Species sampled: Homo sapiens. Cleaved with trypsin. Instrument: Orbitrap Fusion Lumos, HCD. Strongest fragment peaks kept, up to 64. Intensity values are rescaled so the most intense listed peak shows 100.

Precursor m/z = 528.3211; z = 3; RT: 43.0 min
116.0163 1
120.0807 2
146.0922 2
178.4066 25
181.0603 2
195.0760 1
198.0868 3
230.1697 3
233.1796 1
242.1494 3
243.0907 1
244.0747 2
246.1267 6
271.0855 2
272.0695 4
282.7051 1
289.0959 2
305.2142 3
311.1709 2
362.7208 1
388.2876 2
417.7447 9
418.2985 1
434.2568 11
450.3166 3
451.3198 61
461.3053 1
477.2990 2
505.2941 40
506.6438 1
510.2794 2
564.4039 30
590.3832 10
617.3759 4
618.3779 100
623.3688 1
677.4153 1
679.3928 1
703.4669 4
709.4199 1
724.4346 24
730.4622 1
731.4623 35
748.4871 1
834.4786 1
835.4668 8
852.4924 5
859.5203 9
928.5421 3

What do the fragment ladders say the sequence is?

The uncharged mass of the precursor at m/z 528.3211 (3+) is 1581.941 Da.

y series, C-terminal residue first, counted from water plus a proton (19.018):
y1 451.3198: +432.3020 = K(+304.21)
y2 564.4039: +113.0841 = L/I
y3 724.4346: +160.0307 = C(+57.02)
y4 852.4924: +128.0578 = Q
How far from the last y ion to MH+? 730.46 = residues left unassigned

For the b series, read from the N-terminus and start from a proton (1.007):
b1 434.2568: +433.2495 = E with the terminal +304.21
b2 505.2941: +71.0373 = A
b3 618.3779: +113.0838 = L/I
b4 731.4623: +113.0844 = L/I
b5 859.5203: +128.0580 = Q
Between the last b ion and the whole peptide (MH+ - H2O): 705.42 = residues left unassigned

Matched to (+304.21)-EALIQC(+57.02)LK(+304.21), 1581.941 Da calc. These steps cannot tell L from I.

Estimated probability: 0.99
Explained peaks: 618.38 b(3), 451.32 y(1), 505.29 b(2), 731.46 b(4), 564.40 y(2), 724.43 y(3), 434.26 b(1), 590.38 a(3), 859.52 b(5), 835.47 y(4)-NH3, 852.49 y(4), 703.47 a(4), 305.21 cleaved tag, 242.15 int. IQ, 289.10 int. QC(+57.02), 477.30 a(2), 834.48 y(4)-H2O, 362.72 y(3)²⁺, 282.71 y(2)²⁺